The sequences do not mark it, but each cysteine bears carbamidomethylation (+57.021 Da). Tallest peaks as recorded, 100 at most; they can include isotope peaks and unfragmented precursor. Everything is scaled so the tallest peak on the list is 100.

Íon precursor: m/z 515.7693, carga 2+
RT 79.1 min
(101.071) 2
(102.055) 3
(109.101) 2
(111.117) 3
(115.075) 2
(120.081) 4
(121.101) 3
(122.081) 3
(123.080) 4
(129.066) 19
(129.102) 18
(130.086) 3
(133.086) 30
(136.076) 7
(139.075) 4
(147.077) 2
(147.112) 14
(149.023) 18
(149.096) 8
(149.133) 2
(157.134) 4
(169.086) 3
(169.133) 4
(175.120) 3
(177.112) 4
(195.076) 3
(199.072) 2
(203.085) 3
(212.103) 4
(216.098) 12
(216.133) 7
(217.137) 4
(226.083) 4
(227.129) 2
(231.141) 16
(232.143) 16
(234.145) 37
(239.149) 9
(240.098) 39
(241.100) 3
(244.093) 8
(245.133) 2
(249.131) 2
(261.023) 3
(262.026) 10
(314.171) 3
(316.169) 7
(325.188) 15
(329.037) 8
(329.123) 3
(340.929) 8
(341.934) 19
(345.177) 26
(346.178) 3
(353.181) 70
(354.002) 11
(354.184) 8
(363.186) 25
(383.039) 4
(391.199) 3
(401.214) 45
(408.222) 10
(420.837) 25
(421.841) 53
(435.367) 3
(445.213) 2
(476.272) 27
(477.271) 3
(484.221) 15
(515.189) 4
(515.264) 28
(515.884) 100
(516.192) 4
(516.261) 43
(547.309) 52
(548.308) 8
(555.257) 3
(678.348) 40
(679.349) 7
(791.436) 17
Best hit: [-17.0265]-QQLMAIESK (prob. 0.90)
Error: +7.3 ppm
Cleavages seen: 7 of 8
Source protein: Phosphate transport regulator (VC_2441, Q9KPD1)
Protein positions: 183-191
Annotation: 147.112 is y1 +K; 234.145 is y2 +S; 363.186 is y3 +E; 476.272 is y4 +I; 547.309 is y5 +A; 678.348 is y6 +M; 791.436 is y7 +L; 240.098 is b2 +[-17.0265]-QQ; 353.181 is b3 +L; 484.221 is b4 +M; 555.257 is b5 +A; 129.102 is y1-H2O; 130.086 is y1-NH3; 216.133 is y2-H2O; 345.177 is y3-H2O; 212.103 is a2; 325.188 is a3; 203.085 is int. MA; 217.137 is int. LM-CO; 245.133 is int. LM; 314.171 is int. AIE; 316.169 is int. LMA; 445.213 is int. MAIE; 101.071 is Imm-Q; 102.055 is Imm-E; 241.100 is b2 iso1; 346.178 is y3-H2O iso1; 354.184 is b3 iso1; 477.271 is y4 iso1; 548.308 is y5 iso1; 679.349 is y6 iso1

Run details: The sample analysed here came from Vibrio cholerae O1 biovar El Tor str. N16961. Conditions of this sample: material: cell lysate immunoprecipitate; genotype: wild type with SPA-tagged vcdP over-expression plasmid; treatment: anti-FLAG pull-down; medium: LB; time: mid-log phase. Cleaved with trypsin. Mass spectrometer Q Exactive Plus, fragmentation HCD.